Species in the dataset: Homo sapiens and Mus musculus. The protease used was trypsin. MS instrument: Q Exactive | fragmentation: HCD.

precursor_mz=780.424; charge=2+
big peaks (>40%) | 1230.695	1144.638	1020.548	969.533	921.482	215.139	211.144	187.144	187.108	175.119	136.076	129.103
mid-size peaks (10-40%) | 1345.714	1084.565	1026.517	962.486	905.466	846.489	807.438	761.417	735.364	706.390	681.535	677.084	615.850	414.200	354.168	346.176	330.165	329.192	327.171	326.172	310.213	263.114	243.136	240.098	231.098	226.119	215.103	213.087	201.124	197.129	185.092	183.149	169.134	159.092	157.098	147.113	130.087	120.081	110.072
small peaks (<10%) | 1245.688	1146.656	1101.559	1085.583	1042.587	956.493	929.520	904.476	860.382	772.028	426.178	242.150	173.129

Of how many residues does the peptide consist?
14 residues long.

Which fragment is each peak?
175.119 -> y1, 706.390 -> y6, 807.438 -> y7, 921.482 -> y8, 1020.548 -> y9, 1230.695 -> y11, 615.850 -> y11++, 1345.714 -> y12, 215.139 -> b2, 330.165 -> b3, 197.129 -> b2-H2O, 187.144 -> a2, 310.213 -> int PLV, 326.172 -> int LDP

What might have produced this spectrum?
1. TLDPLVNTSSLIMR	99%